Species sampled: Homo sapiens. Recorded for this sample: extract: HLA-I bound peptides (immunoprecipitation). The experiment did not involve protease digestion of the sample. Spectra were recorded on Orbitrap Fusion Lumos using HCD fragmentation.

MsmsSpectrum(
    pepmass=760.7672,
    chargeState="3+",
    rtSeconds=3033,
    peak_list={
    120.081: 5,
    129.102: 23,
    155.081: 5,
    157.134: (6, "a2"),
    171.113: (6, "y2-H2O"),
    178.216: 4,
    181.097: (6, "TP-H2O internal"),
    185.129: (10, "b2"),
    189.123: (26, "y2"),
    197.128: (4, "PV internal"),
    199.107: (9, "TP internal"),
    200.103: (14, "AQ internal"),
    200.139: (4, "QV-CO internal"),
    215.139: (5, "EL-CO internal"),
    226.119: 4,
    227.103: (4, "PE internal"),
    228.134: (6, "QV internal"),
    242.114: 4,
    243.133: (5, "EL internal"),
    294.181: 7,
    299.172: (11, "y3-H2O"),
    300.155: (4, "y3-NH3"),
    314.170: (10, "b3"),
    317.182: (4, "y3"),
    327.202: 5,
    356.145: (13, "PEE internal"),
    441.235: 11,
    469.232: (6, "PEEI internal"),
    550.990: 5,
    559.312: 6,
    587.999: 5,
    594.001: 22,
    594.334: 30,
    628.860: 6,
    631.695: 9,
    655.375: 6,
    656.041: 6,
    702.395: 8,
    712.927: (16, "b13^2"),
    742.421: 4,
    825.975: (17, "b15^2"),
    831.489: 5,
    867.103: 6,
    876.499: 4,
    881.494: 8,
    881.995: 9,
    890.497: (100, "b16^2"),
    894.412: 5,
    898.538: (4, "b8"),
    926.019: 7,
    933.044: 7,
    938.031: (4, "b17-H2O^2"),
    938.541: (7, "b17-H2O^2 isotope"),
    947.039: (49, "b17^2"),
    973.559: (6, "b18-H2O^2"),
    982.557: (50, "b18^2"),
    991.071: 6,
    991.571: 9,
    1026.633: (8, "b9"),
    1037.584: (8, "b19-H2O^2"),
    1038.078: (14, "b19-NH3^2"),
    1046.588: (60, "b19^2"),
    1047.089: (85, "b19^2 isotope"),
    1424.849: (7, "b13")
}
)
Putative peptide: IAELKKQSKPVTTPEEIAQVA 99%
Mods: none | Precursor error: +2.7 ppm | Bonds covered: 10 of 20 | From protein: 60 kDa heat shock protein, mitochondrial (HSPD1, P10809) | Location: 152-172 | Protein's organism: Homo sapiens